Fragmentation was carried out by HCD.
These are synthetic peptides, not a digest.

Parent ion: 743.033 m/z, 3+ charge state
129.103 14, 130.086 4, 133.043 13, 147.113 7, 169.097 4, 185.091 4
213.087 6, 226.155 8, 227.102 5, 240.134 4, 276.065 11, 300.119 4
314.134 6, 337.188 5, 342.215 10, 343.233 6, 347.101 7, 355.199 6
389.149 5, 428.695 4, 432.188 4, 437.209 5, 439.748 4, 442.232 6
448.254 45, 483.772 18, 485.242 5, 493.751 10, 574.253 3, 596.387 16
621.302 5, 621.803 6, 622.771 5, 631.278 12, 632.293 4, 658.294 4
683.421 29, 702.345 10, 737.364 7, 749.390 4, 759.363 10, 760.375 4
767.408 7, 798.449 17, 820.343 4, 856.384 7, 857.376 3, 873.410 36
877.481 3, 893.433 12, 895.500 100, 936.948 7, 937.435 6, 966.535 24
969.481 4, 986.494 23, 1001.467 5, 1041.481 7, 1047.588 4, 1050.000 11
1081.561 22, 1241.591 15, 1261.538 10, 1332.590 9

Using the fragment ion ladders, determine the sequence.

For the precursor at m/z 743.033 in charge state 3+, the neutral mass is 2226.077 Da.

y ions in order from the C-terminus, measured from water plus a proton (19.018):
y1 147.113: +128.095 = K
y3 343.233: +196.120 = maybe P + V; order not shown
y5 596.387: +253.154 = maybe P + R; order not shown
y6 683.421: +87.034 = S
y7 798.449: +115.028 = D
y8 895.500: +97.051 = P
y9 966.535: +71.035 = A
y10 1081.561: +115.026 = D
y11 1241.591: +160.030 = C(+57.02)
Between the last y ion and the whole peptide (MH+): 985.49 = an unresolved gap

The b-ion series, read from the N-terminus, with a start of 1.007 (one proton):
b2 226.155: +225.148 = maybe K + P; order not shown
b3 355.199: +129.044 = E
b4 442.232: +87.033 = S
b6 702.345: +260.113 = maybe L/I + M(+15.99), or P + Y; order not shown
b7 759.363: +57.018 = G
b8 873.410: +114.047 = N
b9 986.494: +113.084 = L/I
b11 1261.538: +275.044 = maybe C(+57.02) + D; order not shown
b12 1332.590: +71.052 = A

Sequence with mass gaps: (225.148 Da)ES(260.113 Da)GNLC[+57.0215]DAPDS(253.154 Da)(196.120 Da)K. I and L are not distinguished.

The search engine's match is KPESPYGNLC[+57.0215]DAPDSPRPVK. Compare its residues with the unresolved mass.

225.148 = KP (calculated 225.148)
260.113 = PY (calculated 260.116)
253.154 = PR (calculated 253.154)
196.120 = PV (calculated 196.121)
Calculated mass 2226.074 Da; observed 2226.077 Da.

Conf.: firm, 99%
Peaks accounted for: 147.11 -> y1, 343.23 -> y3, 596.39 -> y5, 683.42 -> y6, 342.22 -> y6++, 798.45 -> y7, 895.50 -> y8, 448.25 -> y8++, 966.54 -> y9, 483.77 -> y9++, 1081.56 -> y10, 1241.59 -> y11, 621.30 -> y11++, 893.43 -> y16++, 936.95 -> y17++, 1001.47 -> y18++, 1050.00 -> y19++, 226.16 -> b2, 355.20 -> b3, 442.23 -> b4, 702.35 -> b6, 759.36 -> b7, 873.41 -> b8, 437.21 -> b8++, 986.49 -> b9, 493.75 -> b9++, 1261.54 -> b11, 631.28 -> b11++, 1332.59 -> b12, 129.10 -> y1-H2O, 130.09 -> y1-NH3, 877.48 -> y8-H2O, 1041.48 -> y19-NH3++, 337.19 -> b3-H2O, 169.10 -> b3-H2O++, 856.38 -> b8-NH3, 428.70 -> b8-NH3++, 485.24 -> b9-NH3++, 622.77 -> b11-NH3++, 737.36 -> precursor-NH3+++, 185.09 -> int. SP, 213.09 -> int. PD, 227.10 -> int. PE, 276.07 -> int. C[+57.0215]D, 300.12 -> int. PDS, 314.13 -> int. PES, 347.10 -> int. C[+57.0215]DA, 389.15 -> int. LC[+57.0215]D, 432.19 -> int. PYGN, 574.25 -> int. PESPY, 133.04 -> immonium C(cam), 621.80 -> y11++ M+1